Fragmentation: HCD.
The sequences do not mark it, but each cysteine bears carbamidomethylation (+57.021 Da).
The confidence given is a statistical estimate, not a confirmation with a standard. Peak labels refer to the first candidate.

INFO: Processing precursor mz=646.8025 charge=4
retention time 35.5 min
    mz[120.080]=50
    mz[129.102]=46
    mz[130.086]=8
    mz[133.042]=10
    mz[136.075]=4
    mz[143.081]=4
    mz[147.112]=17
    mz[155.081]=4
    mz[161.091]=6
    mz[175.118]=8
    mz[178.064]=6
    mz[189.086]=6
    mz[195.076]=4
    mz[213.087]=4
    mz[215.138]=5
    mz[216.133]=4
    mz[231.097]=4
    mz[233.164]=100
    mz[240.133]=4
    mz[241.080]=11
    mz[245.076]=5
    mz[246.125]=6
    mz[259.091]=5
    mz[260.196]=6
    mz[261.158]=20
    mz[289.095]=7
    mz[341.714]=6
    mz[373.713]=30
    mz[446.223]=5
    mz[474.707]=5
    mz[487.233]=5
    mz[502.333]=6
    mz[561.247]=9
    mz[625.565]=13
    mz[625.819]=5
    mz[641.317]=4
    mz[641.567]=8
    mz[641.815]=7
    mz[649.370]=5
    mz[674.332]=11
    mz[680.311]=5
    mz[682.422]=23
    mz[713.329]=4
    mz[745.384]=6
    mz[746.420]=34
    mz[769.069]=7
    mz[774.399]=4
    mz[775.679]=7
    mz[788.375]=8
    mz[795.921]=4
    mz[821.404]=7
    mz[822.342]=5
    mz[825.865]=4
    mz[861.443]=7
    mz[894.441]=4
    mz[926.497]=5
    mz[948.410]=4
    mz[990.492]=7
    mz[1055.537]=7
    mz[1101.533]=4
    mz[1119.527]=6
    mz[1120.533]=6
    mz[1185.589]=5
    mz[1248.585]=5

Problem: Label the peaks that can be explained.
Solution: {"y1": 147.112, "y2": 260.196, "y4": 502.333, "y5": 649.370, "y6": 746.420, "y6^2": 373.713, "y7": 861.443, "y8": 990.492, "y9": 1119.527, "y10": 1248.585, "y13^2": 825.865, "b2": 261.158, "b7": 821.404, "b19^3": 775.679, "y1-H2O": 129.102, "y1-NH3": 130.086, "y6-CH4SO": 682.422, "y6-CH4SO^2": 341.714, "y8-CH4SO": 926.497, "y8-NH3^2": 487.233, "y9-CH4SO": 1055.537, "y9-H2O": 1101.533, "y11-NH3^2": 680.311, "a2": 233.164, "int TS-CO": 161.091, "int TS": 189.086, "int DP": 213.087, "int IT": 215.138, "int SK": 216.133, "int EE-CO": 231.097, "int EE-H2O": 241.080, "int ED": 245.076, "int EE": 259.091, "int CQ": 289.095, "int TSKE": 446.223, "immonium F": 120.080, "immonium C(cam)": 133.042, "y9 isotope": 1120.533}

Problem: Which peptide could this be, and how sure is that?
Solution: FITSKEDLNCQEEEDPM[Oxidation]NKLK
Match probability: 0.99
Close rivals: -

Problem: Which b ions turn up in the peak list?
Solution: b2, b7 and b19.

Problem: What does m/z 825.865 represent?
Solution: The peak at m/z 825.865 is y13^2: the last 13 residues (NCQEEEDPMNKLK), charge 2+.

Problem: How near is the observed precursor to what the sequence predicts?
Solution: Compared with the calculated m/z (646.8031), the error amounts to -0.9 ppm.

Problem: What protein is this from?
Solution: Eukaryotic translation initiation factor 3 subunit G (EIF3G, O75821), residues 130 to 150.